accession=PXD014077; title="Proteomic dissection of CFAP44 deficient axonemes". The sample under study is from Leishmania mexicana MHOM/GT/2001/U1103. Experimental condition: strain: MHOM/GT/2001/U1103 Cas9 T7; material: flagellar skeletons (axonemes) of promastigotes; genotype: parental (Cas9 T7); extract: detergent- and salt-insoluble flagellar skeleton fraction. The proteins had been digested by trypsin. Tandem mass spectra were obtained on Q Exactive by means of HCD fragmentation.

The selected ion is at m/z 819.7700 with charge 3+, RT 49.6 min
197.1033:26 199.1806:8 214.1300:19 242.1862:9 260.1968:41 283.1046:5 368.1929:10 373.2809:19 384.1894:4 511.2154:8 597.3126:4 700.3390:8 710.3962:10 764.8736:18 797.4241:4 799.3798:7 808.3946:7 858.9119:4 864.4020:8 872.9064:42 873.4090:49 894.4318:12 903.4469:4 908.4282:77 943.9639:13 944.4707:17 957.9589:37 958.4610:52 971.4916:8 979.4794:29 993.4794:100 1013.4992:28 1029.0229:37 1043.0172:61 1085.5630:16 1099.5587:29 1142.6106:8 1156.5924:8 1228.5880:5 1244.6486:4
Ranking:
1) GRPSQAISTDRETESEAVAVLLK (0.99)
Modified residues: none | Elemental formula: C103H177N31O38 | Monoisotopic mass: 2456.2871 Da | Precursor mass error: +0.4 ppm | Species: Leishmania mexicana | Observed mass: 2456.288 Da | Order not fixed by the main ion series: G1-R2, P3-A6, T9-D10, R11-T13, L22-K23
Fragment ions:
  197.10 b2-NH3
  214.13 b2
  242.19 y2-H2O
  260.20 y2
  373.28 y3
  384.19 internal PSQA
  597.31 b6
  700.34 b13++
  710.40 b7
  764.87 b14++
  797.42 b8
  799.38 b15-H2O++
  808.39 b15++
  864.40 b16-NH3++
  872.91 b16++
  873.41 b16++ isotope
  908.43 b17++
  957.96 b18++
  958.46 b18++ isotope
  993.48 b19++
  1013.50 b10
  1043.02 b20++
  1099.56 b21++